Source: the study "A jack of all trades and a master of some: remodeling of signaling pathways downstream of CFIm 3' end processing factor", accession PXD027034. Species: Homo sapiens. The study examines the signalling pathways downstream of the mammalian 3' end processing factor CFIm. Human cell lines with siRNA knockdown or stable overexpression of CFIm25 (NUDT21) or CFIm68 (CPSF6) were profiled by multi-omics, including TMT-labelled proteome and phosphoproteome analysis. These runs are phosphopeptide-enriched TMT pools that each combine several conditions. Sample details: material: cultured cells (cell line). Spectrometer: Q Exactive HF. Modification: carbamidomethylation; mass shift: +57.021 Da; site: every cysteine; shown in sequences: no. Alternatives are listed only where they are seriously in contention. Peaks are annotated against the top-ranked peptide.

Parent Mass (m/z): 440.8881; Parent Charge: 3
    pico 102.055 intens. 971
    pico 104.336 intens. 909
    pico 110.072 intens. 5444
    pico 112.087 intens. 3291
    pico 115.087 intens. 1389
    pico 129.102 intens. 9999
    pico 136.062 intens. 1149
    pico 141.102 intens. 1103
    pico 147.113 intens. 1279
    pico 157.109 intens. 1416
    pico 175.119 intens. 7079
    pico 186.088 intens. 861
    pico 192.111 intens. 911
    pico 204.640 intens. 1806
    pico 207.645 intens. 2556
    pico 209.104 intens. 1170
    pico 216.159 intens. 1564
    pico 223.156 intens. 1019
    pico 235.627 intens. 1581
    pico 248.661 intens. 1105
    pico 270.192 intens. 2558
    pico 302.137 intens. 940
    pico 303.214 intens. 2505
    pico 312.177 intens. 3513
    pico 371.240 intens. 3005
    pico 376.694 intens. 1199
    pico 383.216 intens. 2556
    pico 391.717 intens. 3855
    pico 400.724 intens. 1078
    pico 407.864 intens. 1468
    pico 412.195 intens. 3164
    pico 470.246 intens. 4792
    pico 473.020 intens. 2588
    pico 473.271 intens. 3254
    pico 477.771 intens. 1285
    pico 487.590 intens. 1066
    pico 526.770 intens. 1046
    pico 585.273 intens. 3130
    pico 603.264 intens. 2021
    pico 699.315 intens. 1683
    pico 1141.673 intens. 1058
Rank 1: unidentified